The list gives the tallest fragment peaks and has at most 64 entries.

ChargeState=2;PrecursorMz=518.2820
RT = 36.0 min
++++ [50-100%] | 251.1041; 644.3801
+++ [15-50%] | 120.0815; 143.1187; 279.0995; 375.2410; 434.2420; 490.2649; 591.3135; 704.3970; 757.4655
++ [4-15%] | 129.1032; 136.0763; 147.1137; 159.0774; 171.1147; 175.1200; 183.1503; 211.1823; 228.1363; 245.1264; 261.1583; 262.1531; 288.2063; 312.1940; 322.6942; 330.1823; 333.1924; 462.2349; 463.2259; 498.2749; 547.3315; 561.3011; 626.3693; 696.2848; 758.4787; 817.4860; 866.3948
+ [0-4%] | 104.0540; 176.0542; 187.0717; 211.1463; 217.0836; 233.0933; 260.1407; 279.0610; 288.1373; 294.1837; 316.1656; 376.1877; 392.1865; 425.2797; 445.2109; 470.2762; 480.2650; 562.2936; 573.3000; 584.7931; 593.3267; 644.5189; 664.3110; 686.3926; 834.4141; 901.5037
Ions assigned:
* 147.1137 = y1 +K
* 333.1924 = y2 +W
* 434.2420 = y3 +T
* 547.3315 = y4 +L
* 644.3801 = y5 +P
* 322.6942 = y5^2
* 757.4655 = y6 +L
* 279.0995 = b2 +DY
* 392.1865 = b3 +L
* 129.1032 = y1-H2O
* 316.1656 = y2-NH3
* 626.3693 = y5-H2O
* 251.1041 = a2
* 183.1503 = int LP-CO
* 211.1463 = int LP
* 260.1407 = int TW-CO
* 288.1373 = int TW
* 294.1837 = int PLT-H2O
* 312.1940 = int PLT
* 425.2797 = int LPLT
* 498.2749 = int PLTW
* 136.0763 = immonium Y
Sequence: DYLPLTWK, probability 0.99
Monoisotopic mass: 1034.5437 Da; Explained intensity: 53%; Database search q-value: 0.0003; Source protein: Amino acid ABC transporter substrate-binding protein (C3Y92_19265, A0A4P6HPM8); Observed mass: 1034.549 Da

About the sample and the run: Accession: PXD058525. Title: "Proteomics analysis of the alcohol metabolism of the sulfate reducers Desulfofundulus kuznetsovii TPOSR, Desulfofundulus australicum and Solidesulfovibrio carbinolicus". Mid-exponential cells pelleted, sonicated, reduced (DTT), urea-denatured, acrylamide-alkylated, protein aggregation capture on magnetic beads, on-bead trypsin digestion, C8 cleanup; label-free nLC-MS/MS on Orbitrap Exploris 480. Sample details: material: cells; genotype: wild type; treatment: electron donor: methanol; dose: 20 mM; medium: sulfate basal medium with cobalt and vitamin B12; time: mid-exponential phase. Protein digestion was performed with trypsin. Recorded with HCD fragmentation (instrument: Orbitrap Exploris 480).